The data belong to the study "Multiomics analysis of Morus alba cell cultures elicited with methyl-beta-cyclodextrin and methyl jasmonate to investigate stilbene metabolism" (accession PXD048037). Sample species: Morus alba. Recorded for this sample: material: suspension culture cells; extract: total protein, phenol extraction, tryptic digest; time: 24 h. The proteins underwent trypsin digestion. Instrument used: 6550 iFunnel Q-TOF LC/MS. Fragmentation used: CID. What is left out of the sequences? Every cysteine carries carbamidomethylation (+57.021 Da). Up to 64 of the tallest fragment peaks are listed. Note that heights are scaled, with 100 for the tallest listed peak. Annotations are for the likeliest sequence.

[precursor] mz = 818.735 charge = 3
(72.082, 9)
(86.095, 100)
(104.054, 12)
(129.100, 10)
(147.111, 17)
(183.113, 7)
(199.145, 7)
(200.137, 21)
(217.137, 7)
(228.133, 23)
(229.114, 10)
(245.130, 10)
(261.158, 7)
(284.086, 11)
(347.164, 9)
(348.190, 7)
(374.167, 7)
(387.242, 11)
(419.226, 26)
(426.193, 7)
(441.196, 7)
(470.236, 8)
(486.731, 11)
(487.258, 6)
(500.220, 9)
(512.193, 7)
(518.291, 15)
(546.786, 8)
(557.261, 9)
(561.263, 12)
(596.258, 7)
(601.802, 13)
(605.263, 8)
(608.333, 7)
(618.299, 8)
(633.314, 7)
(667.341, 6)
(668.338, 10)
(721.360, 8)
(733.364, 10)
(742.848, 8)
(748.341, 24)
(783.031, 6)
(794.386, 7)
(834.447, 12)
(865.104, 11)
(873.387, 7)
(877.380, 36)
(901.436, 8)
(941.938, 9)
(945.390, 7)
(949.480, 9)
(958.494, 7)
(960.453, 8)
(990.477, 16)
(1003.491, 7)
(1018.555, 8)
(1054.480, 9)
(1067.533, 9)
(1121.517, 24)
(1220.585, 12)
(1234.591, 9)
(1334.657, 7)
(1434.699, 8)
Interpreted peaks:
72.082: imm V
86.095: imm L/I
104.054: imm M
147.111: y1
200.137: a2
217.137: int. IM-CO
228.133: b2
245.130: int. IM
261.158: y2
348.190: y3
419.226: y4
486.731: y9-H2O²⁺
487.258: int. EIML
518.291: y5
557.261: b5-NH3
561.263: y10²⁺
633.314: y6
721.360: b6
748.341: y7
834.447: b7
877.380: y8
949.480: b8
990.477: y9
1003.491: b9-NH3
1121.517: y10
1220.585: b11
1234.591: y11
1434.699: y13
Hits: {"NIFQAFIDAAEIMLEDDVASNK": "99%"}
Modified residues: none | Molecular formula: C108H168N26O37S | Matched intensity: 61% | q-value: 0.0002 | Source protein: Methylthioribose-1-phosphate isomerase (L484_027414, W9QSI1) | Measured neutral mass: 2453.183 Da | Residues the ladder does not order: N1-I2, F3-F6, A10-E11